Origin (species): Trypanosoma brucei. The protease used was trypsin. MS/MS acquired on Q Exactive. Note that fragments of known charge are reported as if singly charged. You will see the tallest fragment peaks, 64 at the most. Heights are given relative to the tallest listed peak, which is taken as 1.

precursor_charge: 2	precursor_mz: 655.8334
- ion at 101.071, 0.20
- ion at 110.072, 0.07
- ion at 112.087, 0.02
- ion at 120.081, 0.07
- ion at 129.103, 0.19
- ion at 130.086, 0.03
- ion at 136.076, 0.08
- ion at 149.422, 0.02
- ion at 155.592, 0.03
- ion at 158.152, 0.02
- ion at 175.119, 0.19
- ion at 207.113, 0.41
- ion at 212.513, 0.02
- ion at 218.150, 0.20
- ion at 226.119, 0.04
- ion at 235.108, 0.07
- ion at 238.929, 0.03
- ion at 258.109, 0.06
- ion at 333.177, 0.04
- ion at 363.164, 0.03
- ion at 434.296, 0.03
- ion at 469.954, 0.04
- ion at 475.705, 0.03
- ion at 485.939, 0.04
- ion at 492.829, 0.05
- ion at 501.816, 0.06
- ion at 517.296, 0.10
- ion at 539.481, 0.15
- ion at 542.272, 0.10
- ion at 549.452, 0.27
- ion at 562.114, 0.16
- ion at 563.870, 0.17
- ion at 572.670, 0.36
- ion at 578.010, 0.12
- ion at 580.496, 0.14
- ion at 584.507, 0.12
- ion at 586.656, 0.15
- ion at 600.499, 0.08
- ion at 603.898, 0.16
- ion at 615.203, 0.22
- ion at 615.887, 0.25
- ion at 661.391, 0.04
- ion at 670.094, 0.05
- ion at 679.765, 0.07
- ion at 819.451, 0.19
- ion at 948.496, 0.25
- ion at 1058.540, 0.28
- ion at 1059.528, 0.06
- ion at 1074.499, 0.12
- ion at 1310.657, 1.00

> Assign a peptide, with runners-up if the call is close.
SFQESASIKDAK (prob. 99%)

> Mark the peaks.
218.150 (y2), 333.177 (y3), 661.391 (y6), 819.451 (y8), 948.496 (y9), 235.108 (b2), 363.164 (b3), 129.103 (y1-H2O), 130.086 (y1-NH3), 1058.540 (y10-H2O), 1059.528 (y10-NH3), 207.113 (a2), 1310.657 (prec), 101.071 (Q immonium), 120.081 (F immonium)